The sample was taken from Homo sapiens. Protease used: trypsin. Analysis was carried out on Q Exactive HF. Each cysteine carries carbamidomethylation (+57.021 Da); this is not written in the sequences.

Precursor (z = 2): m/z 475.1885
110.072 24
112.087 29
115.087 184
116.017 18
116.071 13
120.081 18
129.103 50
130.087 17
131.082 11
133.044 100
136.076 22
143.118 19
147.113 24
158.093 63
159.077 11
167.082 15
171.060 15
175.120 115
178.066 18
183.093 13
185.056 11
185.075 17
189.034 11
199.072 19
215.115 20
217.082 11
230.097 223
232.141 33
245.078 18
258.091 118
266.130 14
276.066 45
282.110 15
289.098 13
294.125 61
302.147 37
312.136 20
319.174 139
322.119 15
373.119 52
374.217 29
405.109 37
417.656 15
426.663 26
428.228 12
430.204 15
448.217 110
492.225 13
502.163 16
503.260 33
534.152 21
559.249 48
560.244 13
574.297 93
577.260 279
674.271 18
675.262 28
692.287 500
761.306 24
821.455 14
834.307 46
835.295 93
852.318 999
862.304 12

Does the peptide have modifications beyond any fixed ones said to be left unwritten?
No modifications to list.

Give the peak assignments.
175.120 → y1 +R
232.141 → y2 +G
319.174 → y3 +S
448.217 → y4 +E
577.260 → y5 +E
692.287 → y6 +D
852.318 → y7 +C
426.663 → y7^2
258.091 → b2 +PC
373.119 → b3 +D
502.163 → b4 +E
158.093 → y1-NH3
215.115 → y2-NH3
302.147 → y3-NH3
430.204 → y4-H2O
559.249 → y5-H2O
674.271 → y6-H2O
675.262 → y6-NH3
834.307 → y7-H2O
835.295 → y7-NH3
417.656 → y7-H2O^2
230.097 → a2
199.072 → internal-ES-H2O
217.082 → internal-ES
245.078 → internal-DE
276.066 → internal-CD
405.109 → internal-CDE
534.152 → internal-CDEE
112.087 → imm R-NH3
133.044 → imm C(cam)

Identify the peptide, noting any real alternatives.
#1 PCDEESGR | 0.99

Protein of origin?
Laminin subunit beta-3 (LAMB3, Q13751), residues 443 to 450.

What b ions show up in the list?
b2, b3 and b4.

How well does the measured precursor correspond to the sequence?
Calculated m/z 475.1876 implies an error of +1.8 ppm.